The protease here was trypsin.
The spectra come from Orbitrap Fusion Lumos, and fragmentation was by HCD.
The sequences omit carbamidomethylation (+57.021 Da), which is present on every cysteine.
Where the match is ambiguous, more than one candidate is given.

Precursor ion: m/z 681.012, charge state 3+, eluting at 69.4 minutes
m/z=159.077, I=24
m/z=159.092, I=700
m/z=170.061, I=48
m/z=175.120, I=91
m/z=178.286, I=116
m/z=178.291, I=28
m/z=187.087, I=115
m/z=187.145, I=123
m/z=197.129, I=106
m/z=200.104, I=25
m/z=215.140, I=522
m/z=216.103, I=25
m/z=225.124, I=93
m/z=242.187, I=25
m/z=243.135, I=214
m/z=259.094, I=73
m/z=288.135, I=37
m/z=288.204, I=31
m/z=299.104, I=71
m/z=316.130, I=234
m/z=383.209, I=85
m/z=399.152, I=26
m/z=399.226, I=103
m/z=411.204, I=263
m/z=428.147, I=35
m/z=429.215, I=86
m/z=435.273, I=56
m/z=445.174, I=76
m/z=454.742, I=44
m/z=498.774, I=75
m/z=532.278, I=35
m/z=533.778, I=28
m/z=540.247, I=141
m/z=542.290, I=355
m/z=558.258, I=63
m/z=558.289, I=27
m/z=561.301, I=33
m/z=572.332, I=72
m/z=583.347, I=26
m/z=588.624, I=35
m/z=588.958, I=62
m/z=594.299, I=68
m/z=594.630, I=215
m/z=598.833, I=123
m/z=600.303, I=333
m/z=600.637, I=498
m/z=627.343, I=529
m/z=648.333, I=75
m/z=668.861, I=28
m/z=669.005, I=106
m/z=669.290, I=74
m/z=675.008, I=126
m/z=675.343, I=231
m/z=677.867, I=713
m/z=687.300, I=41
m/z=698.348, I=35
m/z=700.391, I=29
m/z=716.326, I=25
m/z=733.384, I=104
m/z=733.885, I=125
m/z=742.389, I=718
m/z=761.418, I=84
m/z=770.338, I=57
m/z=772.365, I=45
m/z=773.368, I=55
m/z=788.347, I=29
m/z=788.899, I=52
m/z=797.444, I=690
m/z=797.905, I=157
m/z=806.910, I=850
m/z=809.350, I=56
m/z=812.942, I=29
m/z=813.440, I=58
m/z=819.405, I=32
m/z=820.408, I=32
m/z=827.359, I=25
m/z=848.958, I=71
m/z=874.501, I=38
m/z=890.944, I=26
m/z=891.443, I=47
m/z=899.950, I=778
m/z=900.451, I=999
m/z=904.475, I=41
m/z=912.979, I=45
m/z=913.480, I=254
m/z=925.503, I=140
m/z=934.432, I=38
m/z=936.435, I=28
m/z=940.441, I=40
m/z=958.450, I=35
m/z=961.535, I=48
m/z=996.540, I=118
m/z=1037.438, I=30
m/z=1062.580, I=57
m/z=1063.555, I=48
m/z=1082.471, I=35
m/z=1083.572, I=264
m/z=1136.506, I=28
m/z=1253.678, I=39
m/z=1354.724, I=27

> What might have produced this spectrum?
1. ELWEETGISAQPQHFIR [near certain, 99%]

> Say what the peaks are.
y(1) 175.120
y(2) 288.204
y(3) 435.273
y(4) 572.332
y(5) 700.391
y(6) 797.444
y(6)^2 399.226
y(7) 925.503
y(8) 996.540
y(8)^2 498.774
y(9) 1083.572
y(9)^2 542.290
y(10)^2 598.833
y(11) 1253.678
y(11)^2 627.343
y(12) 1354.724
y(12)^2 677.867
y(13)^2 742.389
y(14)^2 806.910
y(15)^2 899.950
y(15)^3 600.303
b(2) 243.135
b(3) 429.215
b(4) 558.258
b(5) 687.300
b(6) 788.347
b(8) 958.450
y(7)-17^2 454.742
y(9)-17^2 533.778
y(12)-18^2 668.861
y(13)-18^2 733.384
y(14)-18^2 797.905
y(15)-18^2 890.944
y(15)-17^2 891.443
b(2)-18 225.124
b(3)-18 411.204
b(4)-18 540.247
b(5)-18 669.290
b(6)-18 770.338
b(7)-18 827.359
b(8)-18 940.441
a(2) 215.140
prec-18^3 675.008
prec-17^3 675.343
internal-TG 159.077
internal-AQ 200.104
internal-EE 259.094
internal-WE-28 288.135
internal-WE 316.130
internal-WEE 445.174
Imm-W 159.092
y(15)^3 M+1 600.637
y(13)-18^2 M+1 733.885
y(15)^2 M+1 900.451